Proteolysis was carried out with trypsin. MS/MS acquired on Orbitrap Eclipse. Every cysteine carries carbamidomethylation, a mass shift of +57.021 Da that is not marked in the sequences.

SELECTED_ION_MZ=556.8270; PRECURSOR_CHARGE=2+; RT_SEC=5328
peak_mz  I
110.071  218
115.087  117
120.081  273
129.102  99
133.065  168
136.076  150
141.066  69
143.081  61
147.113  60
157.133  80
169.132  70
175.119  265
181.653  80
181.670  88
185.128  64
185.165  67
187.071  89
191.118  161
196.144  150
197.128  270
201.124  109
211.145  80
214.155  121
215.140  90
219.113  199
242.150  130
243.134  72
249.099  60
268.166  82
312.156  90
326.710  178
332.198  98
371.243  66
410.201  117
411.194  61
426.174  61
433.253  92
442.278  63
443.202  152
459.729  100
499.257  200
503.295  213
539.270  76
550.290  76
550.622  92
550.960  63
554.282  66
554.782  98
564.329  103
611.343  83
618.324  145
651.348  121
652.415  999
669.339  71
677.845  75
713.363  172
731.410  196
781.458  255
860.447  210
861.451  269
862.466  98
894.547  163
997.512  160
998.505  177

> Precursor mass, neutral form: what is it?
With 1.00728 as the proton mass, (m/z − 1.00728) × 2 = 1111.639 Da.

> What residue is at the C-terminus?
R, that is, arginine.

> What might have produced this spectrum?
#1 FAIEPLAPVR, 0.99

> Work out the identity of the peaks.
120.081 (imm(F)), 175.119 (y1), 191.118 (a2), 219.113 (b2), 268.166 (int. APV), 326.710 (y6^2), 332.198 (b3), 371.243 (y3), 442.278 (y4), 652.415 (y6), 781.458 (y7), 894.547 (y8)
Likely also present: QLADLQHELDSLQR (3+), giving 242.150 (b2), 503.295 (y4), 618.324 (y5), 731.410 (y6), 860.447 (y7), 997.512 (y8)